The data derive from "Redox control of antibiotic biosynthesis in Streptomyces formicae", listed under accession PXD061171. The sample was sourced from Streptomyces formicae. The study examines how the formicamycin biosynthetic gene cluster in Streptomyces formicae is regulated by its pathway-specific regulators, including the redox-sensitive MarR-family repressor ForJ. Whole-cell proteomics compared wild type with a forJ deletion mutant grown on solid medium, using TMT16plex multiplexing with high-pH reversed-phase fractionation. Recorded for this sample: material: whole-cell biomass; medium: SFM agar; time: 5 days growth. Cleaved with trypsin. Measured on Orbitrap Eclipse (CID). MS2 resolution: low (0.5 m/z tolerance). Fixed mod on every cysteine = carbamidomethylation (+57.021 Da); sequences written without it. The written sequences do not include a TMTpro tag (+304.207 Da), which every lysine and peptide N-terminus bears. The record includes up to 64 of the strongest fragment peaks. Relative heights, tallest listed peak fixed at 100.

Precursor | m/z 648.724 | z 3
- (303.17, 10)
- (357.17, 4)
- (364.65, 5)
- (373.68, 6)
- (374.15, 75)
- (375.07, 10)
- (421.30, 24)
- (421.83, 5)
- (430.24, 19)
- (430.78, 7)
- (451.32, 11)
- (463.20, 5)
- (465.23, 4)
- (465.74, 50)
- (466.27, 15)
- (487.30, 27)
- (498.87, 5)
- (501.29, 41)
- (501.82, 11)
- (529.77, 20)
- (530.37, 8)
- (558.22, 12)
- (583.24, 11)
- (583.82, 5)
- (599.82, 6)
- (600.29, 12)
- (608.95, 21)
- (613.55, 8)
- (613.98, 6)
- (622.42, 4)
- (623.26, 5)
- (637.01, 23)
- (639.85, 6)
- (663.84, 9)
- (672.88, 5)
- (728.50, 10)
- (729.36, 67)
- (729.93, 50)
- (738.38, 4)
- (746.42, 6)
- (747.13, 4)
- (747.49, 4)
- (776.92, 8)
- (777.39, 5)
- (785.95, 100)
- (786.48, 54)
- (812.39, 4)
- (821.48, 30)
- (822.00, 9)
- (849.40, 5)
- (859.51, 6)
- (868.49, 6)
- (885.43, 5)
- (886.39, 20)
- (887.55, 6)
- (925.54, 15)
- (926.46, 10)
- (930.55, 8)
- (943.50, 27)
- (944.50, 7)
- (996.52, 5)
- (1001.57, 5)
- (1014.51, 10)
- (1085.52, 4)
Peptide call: VLQTLAAGGTQLIAQR (0.99)
Mods: only the fixed ones | Formula: C79[13C]7H151N23[15N]2O25 | Share of listed intensity explained: 69% | Bond coverage: 11 of 15 | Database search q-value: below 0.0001 | Protein: D-lactate dehydrogenase (KY5_2101c, A0A291Q5X5) | Protein positions: 59-74 | Organism: Streptomyces formicae | Observed mass: 1943.150 Da
Interpreted peaks:
b13^2: 785.95
y3: 374.15
b12^2: 729.36
b6^2: 465.74
b7^2: 501.29
b14^2: 821.48
y9: 943.50
y4: 487.30
b10^2: 608.95
b8^2: 529.77
y8: 886.39
b5^2: 430.24
y9-H2O: 925.54
b9^2: 558.22
y5 or y12^2: 600.29
y5-NH3: 583.24
y2: 303.17
y6: 728.50
y9-H2O M+1: 926.46
y3 M+1: 375.07
y10: 1014.51
b11-H2O^2: 663.84
b13-H2O^2: 776.92
b6: 930.55
y9 M+1: 944.50
b4: 746.42
b5: 859.51
y8 M+1: 887.55
y8-H2O: 868.49
y10-H2O: 996.52
b7: 1001.57
b11^2: 672.88
y6^2: 364.65
y11: 1085.52
y3-NH3: 357.17